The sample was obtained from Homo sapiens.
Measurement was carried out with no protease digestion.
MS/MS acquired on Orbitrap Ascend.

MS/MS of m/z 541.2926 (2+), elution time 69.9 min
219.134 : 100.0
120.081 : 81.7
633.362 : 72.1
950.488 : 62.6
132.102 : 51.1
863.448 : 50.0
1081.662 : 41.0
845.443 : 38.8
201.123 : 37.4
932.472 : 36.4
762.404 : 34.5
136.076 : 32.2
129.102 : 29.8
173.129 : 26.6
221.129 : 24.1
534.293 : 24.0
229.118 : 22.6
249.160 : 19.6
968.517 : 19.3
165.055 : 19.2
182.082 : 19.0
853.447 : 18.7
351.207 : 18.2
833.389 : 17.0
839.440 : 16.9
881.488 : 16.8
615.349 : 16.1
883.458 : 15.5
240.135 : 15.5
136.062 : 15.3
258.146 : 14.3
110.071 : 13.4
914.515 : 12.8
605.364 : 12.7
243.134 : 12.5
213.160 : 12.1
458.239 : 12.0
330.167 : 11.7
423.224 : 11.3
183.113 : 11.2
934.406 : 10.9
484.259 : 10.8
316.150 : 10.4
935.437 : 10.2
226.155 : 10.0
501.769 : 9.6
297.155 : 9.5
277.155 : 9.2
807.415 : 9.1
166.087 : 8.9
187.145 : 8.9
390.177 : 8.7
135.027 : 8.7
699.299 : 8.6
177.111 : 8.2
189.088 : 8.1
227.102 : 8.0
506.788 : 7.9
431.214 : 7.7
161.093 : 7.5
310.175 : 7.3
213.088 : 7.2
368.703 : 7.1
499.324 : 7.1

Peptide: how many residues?
Peptide length = 9 residues.

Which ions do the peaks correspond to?
| m/z | ion |
|---|---|
| 132.10 | y1 |
| 136.08 | Y immonium |
| 161.09 | internal TS-CO |
| 189.09 | internal TS |
| 201.12 | y2-H2O |
| 213.16 | internal LV |
| 219.13 | y2 |
| 229.12 | internal VE |
| 240.14 | b2-H2O |
| 249.16 | internal YL-CO |
| 258.15 | b2 |
| 277.16 | internal YL |
| 330.17 | internal VET |
| 423.22 | b7-H2O^2 |
| 431.21 | y4-H2O |
| 534.29 | b4 |
| 605.36 | a5 |
| 615.35 | b5-H2O |
| 633.36 | b5 |
| 762.40 | b6 |
| 845.44 | b7-H2O |
| 863.45 | b7 |
| 932.47 | b8-H2O |
| 950.49 | b8 |

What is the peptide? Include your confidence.
KEYLVETSL, probability 0.99

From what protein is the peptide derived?
Mesoderm induction early response protein 3 (MIER3, Q7Z3K6), residues 219 to 227.

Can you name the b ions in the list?
b2, b4, b5, b6, b7 and b8.

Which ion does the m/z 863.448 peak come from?
The identity of the m/z 863.448 peak is b7: the first 7 residues (KEYLVET), charge 1+.